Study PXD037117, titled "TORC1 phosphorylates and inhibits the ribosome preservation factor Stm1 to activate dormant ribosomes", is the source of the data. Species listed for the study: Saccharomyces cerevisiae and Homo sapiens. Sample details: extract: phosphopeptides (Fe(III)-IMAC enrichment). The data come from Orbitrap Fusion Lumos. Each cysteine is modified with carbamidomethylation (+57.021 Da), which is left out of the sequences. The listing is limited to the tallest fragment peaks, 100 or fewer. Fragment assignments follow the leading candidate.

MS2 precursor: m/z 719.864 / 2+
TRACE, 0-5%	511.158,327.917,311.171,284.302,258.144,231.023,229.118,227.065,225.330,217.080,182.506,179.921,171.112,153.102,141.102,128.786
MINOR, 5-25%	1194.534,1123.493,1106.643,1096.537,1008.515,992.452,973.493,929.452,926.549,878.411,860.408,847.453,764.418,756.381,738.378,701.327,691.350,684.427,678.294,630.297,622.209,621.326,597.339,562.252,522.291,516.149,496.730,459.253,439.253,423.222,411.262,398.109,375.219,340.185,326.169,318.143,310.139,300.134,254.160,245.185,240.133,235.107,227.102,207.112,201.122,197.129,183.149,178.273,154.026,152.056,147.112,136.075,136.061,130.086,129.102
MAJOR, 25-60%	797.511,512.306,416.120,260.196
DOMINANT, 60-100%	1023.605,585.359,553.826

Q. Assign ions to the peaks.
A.
147.11 → y1+ +K
260.20 → y2+ +L
375.22 → y3+ +D
585.36 → y5+ +PL
684.43 → y6+ +V
797.51 → y7+ +L
926.55 → y8+ +E
1023.61 → y9+ +P
512.31 → y9++
235.11 → b2+ +FS
416.12 → b3+ +T(+79.97)
129.10 → y1-H2O+
130.09 → y1-NH3+
1106.64 → y10-H3PO4+
553.83 → y10-H3PO4++
597.34 → y11-H3PO4++
318.14 → b3-H3PO4+
398.11 → b3-H2O+
207.11 → a2+
197.13 → int VP
201.12 → int LD-CO
227.10 → int PE
229.12 → int LD
326.17 → int PLD
340.19 → int PEL
439.25 → int PELV

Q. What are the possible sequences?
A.
1. FST(+79.97)PELVPLDLK | 98%

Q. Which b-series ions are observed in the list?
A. b2 and b3.

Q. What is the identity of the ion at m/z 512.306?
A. mz=512.306; ion=y9++; description=the last 9 residues (PELVPLDLK), charge 2+